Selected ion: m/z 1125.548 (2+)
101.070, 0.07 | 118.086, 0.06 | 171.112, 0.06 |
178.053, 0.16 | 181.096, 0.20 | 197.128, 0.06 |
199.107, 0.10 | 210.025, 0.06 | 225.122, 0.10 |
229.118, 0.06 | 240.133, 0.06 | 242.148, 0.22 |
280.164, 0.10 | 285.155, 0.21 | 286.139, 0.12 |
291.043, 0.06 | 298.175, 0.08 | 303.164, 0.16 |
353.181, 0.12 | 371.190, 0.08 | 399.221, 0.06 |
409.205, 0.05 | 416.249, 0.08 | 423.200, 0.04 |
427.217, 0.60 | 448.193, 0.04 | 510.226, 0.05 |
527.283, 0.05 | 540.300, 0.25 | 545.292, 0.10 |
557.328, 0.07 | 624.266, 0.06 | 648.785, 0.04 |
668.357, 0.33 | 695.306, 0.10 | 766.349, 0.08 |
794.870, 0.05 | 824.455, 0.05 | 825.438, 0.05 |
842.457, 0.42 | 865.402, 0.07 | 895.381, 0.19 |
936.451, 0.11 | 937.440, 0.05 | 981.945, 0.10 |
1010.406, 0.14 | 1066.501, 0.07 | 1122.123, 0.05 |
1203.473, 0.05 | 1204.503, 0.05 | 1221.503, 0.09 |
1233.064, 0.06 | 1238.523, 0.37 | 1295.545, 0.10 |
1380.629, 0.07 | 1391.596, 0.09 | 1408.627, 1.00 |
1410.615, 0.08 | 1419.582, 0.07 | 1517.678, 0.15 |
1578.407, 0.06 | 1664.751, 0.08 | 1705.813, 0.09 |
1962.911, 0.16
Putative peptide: AVPPNNSNAAEDDLPTVELQGV
P(correct): 0.90
PTMs: none
Formula: C95H152N26O37
Protein match: Coagulation factor XIII A chain (F13A1, P00488)
Measured neutral mass: 2249.081 Da
Peaks accounted for: {"imm(Q)": 101.070, "y1": 118.086, "b2": 171.112, "internal-PTV-H2O": 280.164, "y3-H2O": 285.155, "y3-NH3": 286.139, "internal-PTV": 298.175, "y3": 303.164, "internal-ELQ-H2O": 353.181, "internal-ELQ": 371.190, "y4-NH3": 399.221, "y4": 416.249, "internal-PPNN": 423.200, "internal-DLPT": 427.217, "internal-PPNNS": 510.226, "y5-H2O": 527.283, "internal-PTVEL": 540.300, "y5": 545.292, "internal-PTVELQ": 668.357, "y8-H2O": 824.455, "y8-NH3": 825.438, "y8": 842.457, "b10": 936.451, "b13": 1295.545, "a14": 1380.629, "b14-NH3": 1391.596, "b14": 1408.627}

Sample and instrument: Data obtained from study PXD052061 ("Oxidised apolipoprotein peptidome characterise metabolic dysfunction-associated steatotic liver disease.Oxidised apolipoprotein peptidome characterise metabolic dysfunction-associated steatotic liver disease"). Sample origin: Homo sapiens. Sample conditions: material: serum. Enzyme: none (no digestion step). Acquired on Q Exactive.